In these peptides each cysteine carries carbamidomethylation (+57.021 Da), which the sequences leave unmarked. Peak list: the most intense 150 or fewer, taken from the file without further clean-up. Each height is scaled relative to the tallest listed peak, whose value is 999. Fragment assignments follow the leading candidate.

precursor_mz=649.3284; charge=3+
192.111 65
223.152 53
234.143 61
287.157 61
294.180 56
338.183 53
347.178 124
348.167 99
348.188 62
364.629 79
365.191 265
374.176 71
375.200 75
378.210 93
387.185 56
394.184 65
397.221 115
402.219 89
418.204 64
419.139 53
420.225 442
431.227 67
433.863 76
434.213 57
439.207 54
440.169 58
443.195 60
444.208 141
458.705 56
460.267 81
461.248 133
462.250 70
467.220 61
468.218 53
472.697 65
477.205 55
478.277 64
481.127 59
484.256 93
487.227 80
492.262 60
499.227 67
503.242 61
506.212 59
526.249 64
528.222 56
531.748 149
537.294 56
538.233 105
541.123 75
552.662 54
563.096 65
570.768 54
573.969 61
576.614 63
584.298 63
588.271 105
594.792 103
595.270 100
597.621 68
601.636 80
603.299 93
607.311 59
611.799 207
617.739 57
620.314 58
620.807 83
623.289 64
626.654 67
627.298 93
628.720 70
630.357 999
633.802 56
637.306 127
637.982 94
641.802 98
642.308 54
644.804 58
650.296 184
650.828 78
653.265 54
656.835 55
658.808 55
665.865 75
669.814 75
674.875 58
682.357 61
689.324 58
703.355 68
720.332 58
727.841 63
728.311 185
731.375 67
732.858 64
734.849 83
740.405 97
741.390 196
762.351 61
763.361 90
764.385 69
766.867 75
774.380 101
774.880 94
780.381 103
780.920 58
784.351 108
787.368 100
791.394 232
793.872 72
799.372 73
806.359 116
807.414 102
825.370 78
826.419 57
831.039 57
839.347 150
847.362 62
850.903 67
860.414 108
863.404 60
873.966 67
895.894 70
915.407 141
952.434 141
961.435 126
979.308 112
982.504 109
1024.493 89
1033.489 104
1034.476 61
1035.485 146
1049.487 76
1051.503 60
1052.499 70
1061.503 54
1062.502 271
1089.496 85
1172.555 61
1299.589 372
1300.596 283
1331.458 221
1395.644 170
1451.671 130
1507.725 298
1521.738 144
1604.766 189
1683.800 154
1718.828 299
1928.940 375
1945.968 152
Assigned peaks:
* 234.143 = y2+ +SK
* 420.225 = y3+ +W
* 630.357 = y5+ +PL
* 982.504 = y8+ +SHQ
* 584.298 = y10++ +AN
* 641.802 = y11++ +D
* 734.849 = y12++ +W
* 791.394 = y13++ +L
* 1718.828 = y14+ +H
* 365.191 = b3+ +QVH
* 478.277 = b4+ +L
* 1051.503 = b9+
* 526.249 = b9++
* 658.808 = b11++ +HQ
* 402.219 = y3-H2O+
* 740.405 = y6-H2O+
* 741.390 = y6-NH3+
* 1451.671 = y12-NH3+
* 850.903 = y14-H2O++
* 347.178 = b3-H2O+
* 348.167 = b3-NH3+
* 460.267 = b4-H2O+
* 461.248 = b4-NH3+
* 762.351 = b6-NH3+
* 1033.489 = b9-H2O+
* 1034.476 = b9-NH3+
* 1299.589 = b11-NH3+
* 1395.644 = b12-H2O+
* 1945.968 = prec+
* 397.221 = int PLW
* 484.256 = int PLWS
* 462.250 = b4-NH3+ M+1
* 642.308 = y11++ M+1
* 1052.499 = b9+ M+1
* 1300.596 = b11-NH3+ M+1
Leading candidate: QVHLWDANSHQPLWSK
Probability correct: 99%
Modified residues: none
Chemical formula: C89H128N26O24
Precursor error: +2.0 ppm
Intensity explained: 35%
Bonds covered: 10 of 15
Source protein: Echinoderm microtubule-associated protein-like 2 isoform X1 (LOC106612693, A0A1S3SZ19)
Measured neutral mass: 1944.963 Da
Residues whose order the peaks leave open: Q1-V2, A7-N8, H10-Q11, P12-L13, S15-K16

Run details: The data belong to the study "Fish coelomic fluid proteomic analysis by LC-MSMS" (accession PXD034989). Peptides were generated by digestion with trypsin. Acquisition was done on timsTOF Pro.